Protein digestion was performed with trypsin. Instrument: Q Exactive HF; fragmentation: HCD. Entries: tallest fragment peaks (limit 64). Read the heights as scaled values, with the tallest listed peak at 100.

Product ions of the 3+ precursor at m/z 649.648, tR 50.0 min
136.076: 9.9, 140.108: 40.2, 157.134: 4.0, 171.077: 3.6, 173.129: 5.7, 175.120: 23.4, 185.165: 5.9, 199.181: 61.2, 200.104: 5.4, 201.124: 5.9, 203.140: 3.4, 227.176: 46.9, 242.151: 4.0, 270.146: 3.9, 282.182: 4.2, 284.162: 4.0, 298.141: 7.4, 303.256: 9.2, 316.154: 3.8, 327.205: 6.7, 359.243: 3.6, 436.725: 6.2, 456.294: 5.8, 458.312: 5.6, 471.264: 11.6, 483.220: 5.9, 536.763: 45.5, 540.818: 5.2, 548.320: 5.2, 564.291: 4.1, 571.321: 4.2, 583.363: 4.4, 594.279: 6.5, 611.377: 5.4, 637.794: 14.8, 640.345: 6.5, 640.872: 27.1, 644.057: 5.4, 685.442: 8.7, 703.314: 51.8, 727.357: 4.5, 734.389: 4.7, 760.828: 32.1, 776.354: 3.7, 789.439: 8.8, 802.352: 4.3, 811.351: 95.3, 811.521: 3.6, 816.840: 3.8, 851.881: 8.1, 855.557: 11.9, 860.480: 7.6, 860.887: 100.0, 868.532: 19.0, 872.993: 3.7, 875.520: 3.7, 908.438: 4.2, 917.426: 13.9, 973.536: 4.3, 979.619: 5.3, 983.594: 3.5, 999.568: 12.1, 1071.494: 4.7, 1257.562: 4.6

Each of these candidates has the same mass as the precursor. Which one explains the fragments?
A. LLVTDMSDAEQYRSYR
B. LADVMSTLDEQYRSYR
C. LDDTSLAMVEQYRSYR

A; LLVTDMSDAEQYRSYR. The b and y ions that match come to 11 for A, 3 for B and 3 for C.

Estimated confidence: high
Assigned peaks: 175.120 [y1], 436.725 [y6²⁺], 536.763 [y8²⁺], 594.279 [y9²⁺], 637.794 [y10²⁺], 703.314 [y11²⁺], 760.828 [y12²⁺], 811.351 [y13²⁺], 860.887 [y14²⁺], 917.426 [y15²⁺], 227.176 [b2], 564.291 [y4-NH3], 727.357 [y5-NH3], 1257.562 [y10-NH3], 802.352 [y13-H2O²⁺], 851.881 [y14-H2O²⁺], 199.181 [a2], 173.129 [internal VT-CO], 201.124 [internal VT], 298.141 [internal VTD-H2O], 316.154 [internal VTD], 136.076 [immonium Y]